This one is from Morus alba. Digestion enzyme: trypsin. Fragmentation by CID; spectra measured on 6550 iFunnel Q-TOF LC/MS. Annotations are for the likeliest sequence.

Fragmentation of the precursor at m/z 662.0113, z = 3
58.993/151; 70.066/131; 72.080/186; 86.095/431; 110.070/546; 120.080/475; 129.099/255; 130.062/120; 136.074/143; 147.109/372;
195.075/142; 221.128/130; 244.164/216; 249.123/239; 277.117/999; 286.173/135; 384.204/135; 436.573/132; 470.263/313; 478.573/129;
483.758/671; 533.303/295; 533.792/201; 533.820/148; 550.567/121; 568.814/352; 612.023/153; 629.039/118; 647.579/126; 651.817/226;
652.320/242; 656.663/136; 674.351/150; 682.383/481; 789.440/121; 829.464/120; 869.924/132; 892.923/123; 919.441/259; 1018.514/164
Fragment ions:
919.441,y8+
1018.514,y9+
651.817,y11++
682.383,b6+
829.464,b7+
483.758,b8++
533.303,b9++
568.814,b10++
869.924,b15++
384.204,int FHV
70.066,imm. P
72.080,imm. V
86.095,imm. L/I
110.070,imm. H
120.080,imm. F
652.320,y11++ isotope
Top candidate: SLLRPDFHVAAQNCWVK
Confidence: 90%
Alternative assignments: none close
Formula: C90H138N26O23S
Theoretical neutral mass: 1983.0149 Da
Share of listed intensity explained: 50%
Bond coverage: 6 of 16
Protein: Triosephosphate isomerase, cytosolic (L484_010743, W9S728)
Location: 54-70
Observed mass: 1983.012 Da
Residues whose order the peaks leave open: S1-D6, A11-W15, V16-K17